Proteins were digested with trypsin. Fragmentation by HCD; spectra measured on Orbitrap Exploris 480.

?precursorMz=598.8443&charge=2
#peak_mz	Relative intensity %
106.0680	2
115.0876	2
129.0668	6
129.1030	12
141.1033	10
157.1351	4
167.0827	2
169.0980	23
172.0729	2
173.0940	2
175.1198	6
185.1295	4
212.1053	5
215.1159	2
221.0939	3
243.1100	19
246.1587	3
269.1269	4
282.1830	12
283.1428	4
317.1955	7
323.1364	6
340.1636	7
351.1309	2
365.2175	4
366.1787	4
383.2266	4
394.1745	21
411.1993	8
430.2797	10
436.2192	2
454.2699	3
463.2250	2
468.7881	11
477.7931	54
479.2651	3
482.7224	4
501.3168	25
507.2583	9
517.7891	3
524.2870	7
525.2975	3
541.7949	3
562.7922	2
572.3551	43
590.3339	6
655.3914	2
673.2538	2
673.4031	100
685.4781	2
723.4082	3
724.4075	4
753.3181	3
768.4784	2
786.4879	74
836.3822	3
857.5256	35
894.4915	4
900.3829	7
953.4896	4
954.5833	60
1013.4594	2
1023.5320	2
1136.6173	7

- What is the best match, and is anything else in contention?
  AGNPALTAALAAR - 0.99

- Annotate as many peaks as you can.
  175.1198  y1
246.1587  y2
317.1955  y3
430.2797  y4
501.3168  y5
572.3551  y6
673.4031  y7
786.4879  y8
857.5256  y9
954.5833  y10
477.7931  y10^2
129.0668  b2
243.1100  b3
340.1636  b4
411.1993  b5
524.2870  b6
655.3914  y7-18
768.4784  y8-18
468.7881  y10-18^2
323.1364  b4-17
394.1745  b5-17
507.2583  b6-17
215.1159  a3
590.3339  p-17^2
141.1033  internal-PA-28
157.1351  internal-AL-28
169.0980  internal-PA
172.0729  internal-GN
173.0940  internal-TA
185.1295  internal-AL
212.1053  internal-NP
269.1269  internal-GNP
282.1830  internal-PAL
283.1428  internal-NPA
454.2699  internal-PALTA

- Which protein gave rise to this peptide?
  Histidinol-phosphate aminotransferase (hisC, A0A4P6HH18, Solidesulfovibrio carbinolicus), residues 68 to 80.

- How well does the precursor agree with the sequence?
  We calculate m/z 598.8409, so the error is +5.6 ppm.